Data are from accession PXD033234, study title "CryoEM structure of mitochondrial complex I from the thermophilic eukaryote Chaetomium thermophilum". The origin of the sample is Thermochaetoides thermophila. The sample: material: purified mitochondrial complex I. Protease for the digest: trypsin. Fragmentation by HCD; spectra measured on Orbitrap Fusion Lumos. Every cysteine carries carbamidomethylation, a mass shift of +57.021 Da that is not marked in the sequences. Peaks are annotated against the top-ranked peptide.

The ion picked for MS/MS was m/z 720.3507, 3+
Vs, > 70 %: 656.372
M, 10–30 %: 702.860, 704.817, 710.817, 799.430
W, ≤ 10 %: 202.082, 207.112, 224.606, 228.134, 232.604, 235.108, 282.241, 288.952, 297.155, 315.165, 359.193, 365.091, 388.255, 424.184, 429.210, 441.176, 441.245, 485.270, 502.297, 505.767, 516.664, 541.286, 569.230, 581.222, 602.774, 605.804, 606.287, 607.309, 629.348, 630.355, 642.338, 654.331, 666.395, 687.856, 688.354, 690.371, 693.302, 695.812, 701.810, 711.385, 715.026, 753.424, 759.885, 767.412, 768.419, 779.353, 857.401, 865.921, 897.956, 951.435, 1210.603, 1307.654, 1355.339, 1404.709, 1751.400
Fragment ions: y3 +PDK (359.19), y7 (799.43), y11 (1210.60), y11²⁺ (605.80), y12 +P (1307.65), y12²⁺ (654.33), y13 +P (1404.71), y13²⁺ (702.86), y14²⁺ +N (759.89), y16²⁺ +PD (865.92), b2 +NS (202.08), b3 +L (315.17), b4 +N (429.21), y16-NH3²⁺ (857.40), b3-H2O (297.16), int(PDNP) (424.18), int(NPDN) (441.18), int(PSQK) (441.25), int(PPPQAD) (606.29)
Top candidate: NSLNPDNPPPQADPSQKPDK - 90%
Elemental formula: C91H143N27O34 | Error: +0.6 ppm | Bond coverage: 9 of 19 | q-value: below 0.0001 | Species: Chaetomium thermophilum | Neutral mass: 2158.030 Da
Likely co-fragmented peptide: VRELPASQEAETAGDAGGSTSK/3 at m/z 721.02, with b6 (666.40), b7 (753.42), y9 (779.35), y11 (951.44)